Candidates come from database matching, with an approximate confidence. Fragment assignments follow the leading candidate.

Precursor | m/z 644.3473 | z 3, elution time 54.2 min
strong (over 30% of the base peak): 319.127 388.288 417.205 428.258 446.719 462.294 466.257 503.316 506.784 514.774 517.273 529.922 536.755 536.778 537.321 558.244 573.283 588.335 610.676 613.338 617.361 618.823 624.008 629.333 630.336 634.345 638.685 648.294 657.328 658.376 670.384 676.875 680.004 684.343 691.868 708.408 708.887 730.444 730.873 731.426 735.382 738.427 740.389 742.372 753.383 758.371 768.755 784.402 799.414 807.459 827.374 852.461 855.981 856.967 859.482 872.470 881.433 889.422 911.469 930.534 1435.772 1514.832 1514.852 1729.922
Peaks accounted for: y5+ at 617.361, y7+ at 859.482, y6+ at 730.444, b7-NH3+ at 742.372, y13+ at 1514.852, b8+ at 872.470, y14++ at 807.459, y8+ at 930.534, y4+ at 503.316, y3+ at 388.288, b10++ at 536.778
Match: TTDVVKDIEAELNDLKK
Confidence in the match: 99%
Elemental formula: C83H143N21O31 | Error: -3.0 ppm | Matched intensity: 21% | Backbone bonds with an ion: 9 of 16 | Organism: Chryseobacterium nematophagum | Precursor neutral mass: 1930.020 Da

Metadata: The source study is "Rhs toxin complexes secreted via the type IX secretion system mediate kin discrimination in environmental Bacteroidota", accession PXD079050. The specimen is from Chryseobacterium nematophagum. Overnight culture supernatants were filtered and proteins precipitated with TCA, then digested with trypsin by FASP. Peptides were run by nanoLC on a C18 Aurora column coupled to a timsTOF HT in DDA-PASEF mode. Conditions of this sample: material: culture supernatant (secreted proteins); time: overnight culture; extract: TCA precipitation. Proteins were cut into peptides with trypsin. For these measurements the instrument was timsTOF HT.